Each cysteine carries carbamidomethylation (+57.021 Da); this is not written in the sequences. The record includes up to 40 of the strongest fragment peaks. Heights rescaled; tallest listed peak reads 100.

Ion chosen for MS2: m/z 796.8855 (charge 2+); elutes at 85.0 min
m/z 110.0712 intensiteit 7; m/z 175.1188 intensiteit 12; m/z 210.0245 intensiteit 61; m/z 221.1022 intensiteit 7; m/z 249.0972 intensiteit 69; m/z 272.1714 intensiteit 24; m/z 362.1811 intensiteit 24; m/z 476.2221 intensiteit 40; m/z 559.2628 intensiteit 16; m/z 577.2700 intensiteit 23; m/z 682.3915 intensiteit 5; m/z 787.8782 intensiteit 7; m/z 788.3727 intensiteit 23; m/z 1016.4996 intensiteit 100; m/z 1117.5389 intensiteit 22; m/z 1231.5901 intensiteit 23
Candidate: [Gln->pyro-Glu]-QHLNTPSEEGQTLR
Probability correct: 0.90
Modifications: cyclisation to pyroglutamate on the N-terminus
Elemental formula: C66H105N21O25
Monoisotopic mass: 1591.7590 Da
Mass error: -1.6 ppm
Backbone bonds with an ion: 5 of 13
Species: Pseudomonas putida
Observed mass: 1591.756 Da
Peaks accounted for: 175.1188 -> y1+; 1016.4996 -> y9+; 1117.5389 -> y10+; 1231.5901 -> y11+; 249.0972 -> b2+; 362.1811 -> b3+; 476.2221 -> b4+; 577.2700 -> b5+; 559.2628 -> b5-H2O+; 221.1022 -> a2+; 787.8782 -> prec-H2O++; 788.3727 -> prec-NH3++; 110.0712 -> H immonium

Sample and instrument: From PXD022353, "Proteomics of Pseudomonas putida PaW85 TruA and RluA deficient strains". This sample is of Pseudomonas putida KT2440 origin. Conditions of this sample: strain: PaW85 (KT2440 isogenic); material: whole cells; genotype: wild type; medium: M9 glucose + casamino acids; time: mid-log phase. Digestion protease: trypsin. What were the spectra measured on? LTQ Orbitrap XL.